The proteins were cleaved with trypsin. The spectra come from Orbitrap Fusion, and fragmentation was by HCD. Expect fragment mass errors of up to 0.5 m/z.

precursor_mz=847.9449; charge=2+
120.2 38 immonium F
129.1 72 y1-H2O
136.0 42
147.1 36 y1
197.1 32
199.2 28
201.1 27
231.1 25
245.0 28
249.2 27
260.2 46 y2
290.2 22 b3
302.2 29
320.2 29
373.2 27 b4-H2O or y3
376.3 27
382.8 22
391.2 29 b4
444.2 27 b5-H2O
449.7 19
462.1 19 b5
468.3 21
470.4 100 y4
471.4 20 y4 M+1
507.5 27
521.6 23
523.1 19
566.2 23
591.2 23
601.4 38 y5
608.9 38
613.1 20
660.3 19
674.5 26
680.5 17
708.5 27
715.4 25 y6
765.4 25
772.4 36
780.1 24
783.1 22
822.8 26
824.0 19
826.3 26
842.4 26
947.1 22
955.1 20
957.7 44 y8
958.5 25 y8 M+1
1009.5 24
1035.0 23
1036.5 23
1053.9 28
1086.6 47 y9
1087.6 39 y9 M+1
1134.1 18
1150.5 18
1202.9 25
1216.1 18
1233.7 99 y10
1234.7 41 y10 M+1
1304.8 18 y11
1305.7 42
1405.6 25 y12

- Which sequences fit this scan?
    AAFTAFEEINMPLLK - 99%